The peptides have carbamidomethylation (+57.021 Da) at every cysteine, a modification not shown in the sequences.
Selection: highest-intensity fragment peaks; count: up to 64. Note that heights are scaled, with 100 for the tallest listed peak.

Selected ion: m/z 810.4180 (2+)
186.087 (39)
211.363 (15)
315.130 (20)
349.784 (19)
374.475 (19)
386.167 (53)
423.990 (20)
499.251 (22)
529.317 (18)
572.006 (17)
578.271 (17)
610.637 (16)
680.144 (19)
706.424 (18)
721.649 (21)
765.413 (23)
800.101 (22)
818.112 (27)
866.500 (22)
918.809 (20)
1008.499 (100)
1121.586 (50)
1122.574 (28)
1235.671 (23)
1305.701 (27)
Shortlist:
- NAEAIIPDAFDSTKK [probable]
PTMs: none; Chemical formula: C71H114N18O25; Calculated monoisotopic mass: 1618.8203 Da; Precursor mass error: +0.7 ppm; Bonds covered: 5 of 14; Source protein: Catalase-peroxidase (katG, A5FD11); Species: Flavobacterium johnsoniae; Precursor neutral mass: 1618.821 Da
Peak labels: 1008.499 y9 | 1121.586 y10 | 1305.701 y12 | 186.087 b2 | 315.130 b3 | 386.167 b4 | 499.251 b5

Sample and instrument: The sample comes from Flavobacterium johnsoniae UW101. Experimental condition: strain: UW101; extract: SDS-PAGE gel bands, trypsin digest. Proteolysis was carried out with trypsin. These spectra were measured on Orbitrap Fusion Lumos.